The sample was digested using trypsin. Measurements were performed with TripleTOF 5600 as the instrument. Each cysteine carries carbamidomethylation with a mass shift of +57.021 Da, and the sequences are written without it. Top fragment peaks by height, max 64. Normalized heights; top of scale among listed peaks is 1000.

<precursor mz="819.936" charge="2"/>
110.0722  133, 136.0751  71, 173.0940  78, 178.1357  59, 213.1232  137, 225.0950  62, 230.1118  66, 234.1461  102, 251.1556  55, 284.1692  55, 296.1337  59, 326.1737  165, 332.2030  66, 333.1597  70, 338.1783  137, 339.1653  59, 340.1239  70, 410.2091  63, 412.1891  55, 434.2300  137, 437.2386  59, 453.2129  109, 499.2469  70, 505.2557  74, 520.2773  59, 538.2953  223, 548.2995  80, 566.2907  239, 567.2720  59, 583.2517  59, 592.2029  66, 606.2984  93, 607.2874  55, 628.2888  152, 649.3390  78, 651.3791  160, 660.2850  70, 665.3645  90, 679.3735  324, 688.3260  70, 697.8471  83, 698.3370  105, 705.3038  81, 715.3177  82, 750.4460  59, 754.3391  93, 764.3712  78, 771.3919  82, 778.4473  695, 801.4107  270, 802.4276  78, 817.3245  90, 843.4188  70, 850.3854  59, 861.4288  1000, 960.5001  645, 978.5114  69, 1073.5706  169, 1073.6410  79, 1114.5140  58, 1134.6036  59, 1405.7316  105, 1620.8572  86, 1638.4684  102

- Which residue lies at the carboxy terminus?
  Lysine, written K.

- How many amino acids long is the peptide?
  A total of 16 residues.

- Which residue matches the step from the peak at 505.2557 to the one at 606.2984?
  The peaks are 101.0427 apart, matching threonine (T) with residue mass 101.0477.

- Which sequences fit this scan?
  LLDSHLVPSATAAESK
Estimated confidence: 99%
Close rivals: none close

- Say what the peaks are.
  H immonium at 110.0722; y2 at 234.1461; int. SHL at 338.1783; int. DSH at 340.1239; y4 at 434.2300; int. PSATAA at 499.2469; y5 at 505.2557; a5 at 538.2953; b5 at 566.2907; y6 at 606.2984; y13++ at 649.3390; a6 at 651.3791; b6 at 679.3735; y14-H2O++ at 697.8471; y14-NH3++ at 698.3370; a7 at 750.4460; y8 at 764.3712; b7 at 778.4473; y9-H2O at 843.4188; y9 at 861.4288; y10 at 960.5001; y11 at 1073.5706; b11 at 1134.6036; b14 at 1405.7316

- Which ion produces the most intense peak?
  The signal at m/z 861.4288 corresponds to y9, namely the last 9 residues (PSATAAESK), charge 1+.

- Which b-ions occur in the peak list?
  b5, b6, b7, b11 and b14.